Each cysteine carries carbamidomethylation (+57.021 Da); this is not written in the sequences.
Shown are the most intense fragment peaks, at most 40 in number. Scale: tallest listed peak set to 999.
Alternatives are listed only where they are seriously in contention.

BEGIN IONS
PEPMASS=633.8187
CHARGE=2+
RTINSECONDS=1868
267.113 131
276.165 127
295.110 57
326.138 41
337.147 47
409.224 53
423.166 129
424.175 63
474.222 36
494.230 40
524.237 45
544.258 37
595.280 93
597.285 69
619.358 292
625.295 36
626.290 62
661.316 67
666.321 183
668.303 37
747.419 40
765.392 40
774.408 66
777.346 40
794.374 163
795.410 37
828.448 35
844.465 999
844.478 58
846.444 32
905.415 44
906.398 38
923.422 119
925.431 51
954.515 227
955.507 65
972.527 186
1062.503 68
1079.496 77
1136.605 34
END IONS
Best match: MYQPQPFVTR
Probability correct: 99%
Lower-ranked matches: n/a
Molecular formula: C58H87N15O15S; Monoisotopic mass: 1265.6227 Da; Precursor error: +0.1 ppm; Organism: Caulobacter vibrioides; Measured neutral mass: 1265.623 Da; Order not shown by the fragments: M1-Y2, P6-V8, T9-R10
Marked peaks: a2 at 267.113, y2 at 276.165, b2 at 295.110, b3 at 423.166, y5 at 619.358, precursor-NH3++ at 625.295, y6 at 747.419, y7 at 844.465, y8-H2O at 954.515, y8-NH3 at 955.507, y8 at 972.527

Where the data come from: Organism: Caulobacter vibrioides NA1000. Sample conditions: strain: NA1000; material: whole cells. Peptides were generated by digestion with trypsin. Spectra from timsTOF Pro.